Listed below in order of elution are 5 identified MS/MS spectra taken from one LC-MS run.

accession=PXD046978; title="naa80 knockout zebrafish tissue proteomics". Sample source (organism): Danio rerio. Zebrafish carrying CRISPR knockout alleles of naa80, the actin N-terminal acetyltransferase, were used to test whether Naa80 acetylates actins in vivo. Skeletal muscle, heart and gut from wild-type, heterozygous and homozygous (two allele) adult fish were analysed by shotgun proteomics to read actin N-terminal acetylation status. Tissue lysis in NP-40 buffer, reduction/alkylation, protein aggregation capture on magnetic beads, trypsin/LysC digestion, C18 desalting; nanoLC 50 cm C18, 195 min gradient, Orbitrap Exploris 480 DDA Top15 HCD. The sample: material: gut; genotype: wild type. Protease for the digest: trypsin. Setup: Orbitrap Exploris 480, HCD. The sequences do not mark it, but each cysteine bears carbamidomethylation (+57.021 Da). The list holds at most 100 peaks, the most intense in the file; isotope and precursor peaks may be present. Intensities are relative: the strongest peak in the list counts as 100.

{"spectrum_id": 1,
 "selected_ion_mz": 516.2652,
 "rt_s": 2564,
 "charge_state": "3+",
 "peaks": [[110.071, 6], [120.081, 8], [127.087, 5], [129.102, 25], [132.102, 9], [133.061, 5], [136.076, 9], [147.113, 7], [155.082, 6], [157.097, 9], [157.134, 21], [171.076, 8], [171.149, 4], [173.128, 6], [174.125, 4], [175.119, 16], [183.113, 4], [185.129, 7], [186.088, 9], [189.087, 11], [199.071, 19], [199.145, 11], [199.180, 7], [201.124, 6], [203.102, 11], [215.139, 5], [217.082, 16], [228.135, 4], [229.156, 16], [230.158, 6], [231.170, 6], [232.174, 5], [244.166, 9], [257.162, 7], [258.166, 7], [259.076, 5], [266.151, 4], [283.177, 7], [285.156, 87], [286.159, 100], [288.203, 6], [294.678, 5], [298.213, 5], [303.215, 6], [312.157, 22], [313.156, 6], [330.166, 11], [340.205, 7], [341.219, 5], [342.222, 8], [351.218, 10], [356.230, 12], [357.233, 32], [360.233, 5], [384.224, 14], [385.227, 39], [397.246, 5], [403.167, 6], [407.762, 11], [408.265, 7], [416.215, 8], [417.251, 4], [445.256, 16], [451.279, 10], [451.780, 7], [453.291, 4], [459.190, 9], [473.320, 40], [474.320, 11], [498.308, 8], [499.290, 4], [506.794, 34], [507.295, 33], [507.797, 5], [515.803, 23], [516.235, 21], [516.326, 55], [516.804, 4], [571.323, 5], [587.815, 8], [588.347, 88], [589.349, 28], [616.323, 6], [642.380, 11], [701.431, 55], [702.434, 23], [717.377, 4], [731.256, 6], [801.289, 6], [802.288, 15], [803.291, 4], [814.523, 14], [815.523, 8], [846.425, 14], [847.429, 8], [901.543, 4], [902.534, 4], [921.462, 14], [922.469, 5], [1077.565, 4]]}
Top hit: ESVGPGVTEFKPGDK (90%)
Share of listed intensity explained: 9%
Cleavages seen: 7 of 14
Residues whose order the peaks leave open: E1-S2, G6-V7, T8-K11, P12-D14
Annotation: 147.113: y1, 416.215: y4, 921.462: y8, 1077.565: y10, 587.815: y11(2+), 616.323: y12(2+), 217.082: b2, 129.102: y1-18, 199.071: b2-18, 189.087: a2, 120.081: imm. F, 922.469: y8 13C

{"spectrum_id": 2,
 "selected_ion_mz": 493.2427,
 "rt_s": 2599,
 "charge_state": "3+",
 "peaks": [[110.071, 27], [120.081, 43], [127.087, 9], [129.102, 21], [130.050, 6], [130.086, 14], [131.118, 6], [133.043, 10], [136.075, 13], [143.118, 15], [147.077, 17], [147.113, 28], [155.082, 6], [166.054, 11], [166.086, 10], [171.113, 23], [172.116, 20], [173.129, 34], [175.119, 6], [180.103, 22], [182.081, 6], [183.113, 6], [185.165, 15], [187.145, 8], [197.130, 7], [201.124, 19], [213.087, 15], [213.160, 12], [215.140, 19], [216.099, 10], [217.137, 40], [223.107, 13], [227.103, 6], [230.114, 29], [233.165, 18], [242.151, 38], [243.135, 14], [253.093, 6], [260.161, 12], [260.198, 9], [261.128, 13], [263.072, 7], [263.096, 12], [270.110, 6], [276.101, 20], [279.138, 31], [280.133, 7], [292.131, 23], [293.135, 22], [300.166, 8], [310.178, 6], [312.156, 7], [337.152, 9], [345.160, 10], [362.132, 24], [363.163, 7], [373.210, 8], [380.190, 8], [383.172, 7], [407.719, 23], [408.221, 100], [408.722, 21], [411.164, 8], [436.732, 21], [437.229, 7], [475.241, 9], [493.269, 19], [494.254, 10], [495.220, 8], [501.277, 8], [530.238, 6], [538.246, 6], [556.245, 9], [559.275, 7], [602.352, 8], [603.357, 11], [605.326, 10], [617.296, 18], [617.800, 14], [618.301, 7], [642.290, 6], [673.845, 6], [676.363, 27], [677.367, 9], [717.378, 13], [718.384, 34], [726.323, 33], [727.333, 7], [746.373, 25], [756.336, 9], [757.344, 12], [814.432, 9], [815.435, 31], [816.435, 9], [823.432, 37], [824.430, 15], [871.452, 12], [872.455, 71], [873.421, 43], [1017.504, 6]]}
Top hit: MISEGHFASETIR (90%)
Share of listed intensity explained: 16%
Cleavages seen: 7 of 12
Residues whose order the peaks leave open: S3-E4, G5-H6, S9-I12
Annotation: 175.119: y1, 605.326: y5, 676.363: y6, 823.432: y7, 1017.504: y9, 617.296: y11(2+), 673.845: y12(2+), 217.137: a2, 110.071: imm. H, 120.081: imm. F, 617.800: y11(2+) 13C, 618.301: y11(2+) 13C2, 677.367: y6 13C, 824.430: y7 13C

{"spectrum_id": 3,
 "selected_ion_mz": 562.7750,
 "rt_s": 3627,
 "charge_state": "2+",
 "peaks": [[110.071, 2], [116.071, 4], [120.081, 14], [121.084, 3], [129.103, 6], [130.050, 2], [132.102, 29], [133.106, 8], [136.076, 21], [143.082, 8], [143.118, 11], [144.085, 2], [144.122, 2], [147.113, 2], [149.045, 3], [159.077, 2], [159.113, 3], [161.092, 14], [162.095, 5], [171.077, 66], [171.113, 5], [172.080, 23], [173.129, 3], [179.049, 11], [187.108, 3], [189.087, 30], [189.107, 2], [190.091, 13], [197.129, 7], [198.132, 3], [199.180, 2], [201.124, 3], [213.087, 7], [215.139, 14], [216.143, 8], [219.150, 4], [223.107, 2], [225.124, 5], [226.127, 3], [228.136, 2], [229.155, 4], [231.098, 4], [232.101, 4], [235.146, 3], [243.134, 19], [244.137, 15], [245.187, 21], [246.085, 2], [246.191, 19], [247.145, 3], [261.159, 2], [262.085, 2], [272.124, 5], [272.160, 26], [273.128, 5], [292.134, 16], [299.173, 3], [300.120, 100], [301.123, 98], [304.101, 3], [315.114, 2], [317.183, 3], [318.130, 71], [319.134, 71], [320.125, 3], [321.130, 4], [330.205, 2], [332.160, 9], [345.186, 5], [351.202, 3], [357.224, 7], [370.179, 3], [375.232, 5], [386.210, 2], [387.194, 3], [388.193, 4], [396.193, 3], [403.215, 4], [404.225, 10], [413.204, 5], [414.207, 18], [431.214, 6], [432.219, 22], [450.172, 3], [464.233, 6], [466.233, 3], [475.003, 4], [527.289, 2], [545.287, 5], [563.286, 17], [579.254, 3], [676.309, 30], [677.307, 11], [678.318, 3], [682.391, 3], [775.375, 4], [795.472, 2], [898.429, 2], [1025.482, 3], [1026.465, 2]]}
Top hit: VSYVPDMTGR (90%)
Share of listed intensity explained: 9%
Cleavages seen: 6 of 9
Residues whose order the peaks leave open: M7-R10
Annotation: 464.233: y4, 579.254: y5, 676.309: y6, 775.375: y7, 388.193: y7(2+), 1025.482: y9, 187.108: b2, 332.160: b3-18, 159.113: a2, 136.076: imm. Y, 677.307: y6 13C

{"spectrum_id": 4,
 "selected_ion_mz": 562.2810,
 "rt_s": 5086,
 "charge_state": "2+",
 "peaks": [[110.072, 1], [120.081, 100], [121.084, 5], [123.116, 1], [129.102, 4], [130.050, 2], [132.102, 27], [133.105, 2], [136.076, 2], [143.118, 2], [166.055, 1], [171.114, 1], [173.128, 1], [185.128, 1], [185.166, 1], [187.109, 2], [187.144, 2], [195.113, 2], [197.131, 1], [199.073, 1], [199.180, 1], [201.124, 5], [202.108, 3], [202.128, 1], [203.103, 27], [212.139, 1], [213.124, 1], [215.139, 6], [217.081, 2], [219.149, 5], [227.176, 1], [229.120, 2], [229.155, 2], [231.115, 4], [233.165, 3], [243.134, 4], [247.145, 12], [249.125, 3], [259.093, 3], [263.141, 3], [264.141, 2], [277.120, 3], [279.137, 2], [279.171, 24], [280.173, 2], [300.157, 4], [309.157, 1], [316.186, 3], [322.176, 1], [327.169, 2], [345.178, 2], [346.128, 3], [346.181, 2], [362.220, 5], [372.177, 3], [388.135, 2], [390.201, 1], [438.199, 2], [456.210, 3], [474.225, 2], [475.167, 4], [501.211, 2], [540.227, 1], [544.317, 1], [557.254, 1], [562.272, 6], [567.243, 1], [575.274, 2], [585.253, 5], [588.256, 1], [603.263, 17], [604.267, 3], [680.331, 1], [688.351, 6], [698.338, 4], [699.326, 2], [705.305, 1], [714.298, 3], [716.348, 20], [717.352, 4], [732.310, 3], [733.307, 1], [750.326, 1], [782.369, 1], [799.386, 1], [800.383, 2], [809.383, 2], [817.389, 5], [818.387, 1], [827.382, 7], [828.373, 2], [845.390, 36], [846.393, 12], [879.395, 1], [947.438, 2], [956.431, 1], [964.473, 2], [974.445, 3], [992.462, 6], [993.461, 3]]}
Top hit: KSEEEIEFL (99%)
Share of listed intensity explained: 67%
Cleavages seen: 6 of 8
Residues whose order the peaks leave open: K1-E3
Annotation: 132.102: y1, 279.171: y2, 345.178: b3, 474.225: b4, 603.263: b5, 716.348: b6, 845.390: b7, 992.462: b8, 390.201: y3-18, 327.169: b3-18, 456.210: b4-18, 585.253: b5-18, 698.338: b6-18, 699.326: b6-17, 827.382: b7-18, 974.445: b8-18, 688.351: a6, 199.073: internal SE-18, 215.139: internal EI-28, 217.081: internal SE, 243.134: internal EI, 249.125: internal EF-28, 259.093: internal EE, 277.120: internal EF, 346.128: internal SEE, 372.177: internal EEI, 388.135: internal EEE, 475.167: internal SEEE, 120.081: imm. F, 121.084: imm. F 13C, 133.105: y1 13C, 280.173: y2 13C, 604.267: b5 13C, 717.352: b6 13C, 846.393: b7 13C, 993.461: b8 13C

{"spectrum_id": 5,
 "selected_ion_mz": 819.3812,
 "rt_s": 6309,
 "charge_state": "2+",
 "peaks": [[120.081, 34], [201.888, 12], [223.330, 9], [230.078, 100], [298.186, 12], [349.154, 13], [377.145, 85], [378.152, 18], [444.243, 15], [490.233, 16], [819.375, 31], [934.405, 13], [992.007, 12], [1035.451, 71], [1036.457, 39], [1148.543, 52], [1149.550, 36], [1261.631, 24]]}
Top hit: DNFLITDDVEEAEK (90%)
Share of listed intensity explained: 85%
Cleavages seen: 5 of 13
Residues whose order the peaks leave open: D1-N2, T6-D8, V9-K14
Annotation: 1035.451: y9, 1148.543: y10, 1261.631: y11, 230.078: b2, 377.145: b3, 490.233: b4, 934.405: b8, 349.154: a3, 120.081: imm. F, 378.152: b3 13C, 1036.457: y9 13C, 1149.550: y10 13C